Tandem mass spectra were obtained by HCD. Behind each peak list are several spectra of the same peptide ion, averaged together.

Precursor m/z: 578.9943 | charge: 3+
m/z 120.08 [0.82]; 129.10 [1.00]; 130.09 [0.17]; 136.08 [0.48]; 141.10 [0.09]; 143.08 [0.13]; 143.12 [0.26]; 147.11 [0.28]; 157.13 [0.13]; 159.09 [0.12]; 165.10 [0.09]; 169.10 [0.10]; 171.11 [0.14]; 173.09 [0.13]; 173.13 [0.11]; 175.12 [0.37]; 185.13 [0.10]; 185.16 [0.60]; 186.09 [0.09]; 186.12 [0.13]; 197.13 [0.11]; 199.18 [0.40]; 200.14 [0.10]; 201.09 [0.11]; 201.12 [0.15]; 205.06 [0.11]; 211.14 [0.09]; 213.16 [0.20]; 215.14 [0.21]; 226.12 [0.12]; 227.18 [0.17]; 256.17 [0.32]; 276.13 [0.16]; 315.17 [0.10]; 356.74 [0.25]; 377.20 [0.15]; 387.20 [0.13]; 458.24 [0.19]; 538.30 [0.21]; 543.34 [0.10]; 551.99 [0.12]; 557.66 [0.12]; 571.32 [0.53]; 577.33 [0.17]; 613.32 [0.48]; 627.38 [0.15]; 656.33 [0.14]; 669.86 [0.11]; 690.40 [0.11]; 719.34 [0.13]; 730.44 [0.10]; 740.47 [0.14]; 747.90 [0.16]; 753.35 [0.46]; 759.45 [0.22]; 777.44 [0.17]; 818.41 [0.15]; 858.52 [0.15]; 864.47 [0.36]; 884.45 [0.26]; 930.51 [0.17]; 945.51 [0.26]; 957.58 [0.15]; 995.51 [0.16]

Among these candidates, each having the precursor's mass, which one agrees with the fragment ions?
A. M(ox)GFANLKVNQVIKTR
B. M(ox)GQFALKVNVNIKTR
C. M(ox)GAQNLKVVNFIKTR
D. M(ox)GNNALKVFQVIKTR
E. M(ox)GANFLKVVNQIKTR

E, M(ox)GANFLKVVNQIKTR. b and y ions matched: 5 for A, 3 for B, 3 for C, 2 for D and 7 for E.

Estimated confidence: 95%
Explained peaks: imm(F) 120.08, y1 175.12, b2 205.06, y9^2 543.34, p-CH4SO^3 557.66, y12^2 730.44, y6 759.45, y7 858.52, y8 957.58
Probably mixed in: AKKIDAIMSSLSITEK, charge 3, m/z 578.99; its peaks: y1 147.11, b2 200.14, y3 377.20, y5 577.33, b6 627.38, y6 690.40, b7 740.47, y7 777.44, y8 864.47, y9 995.51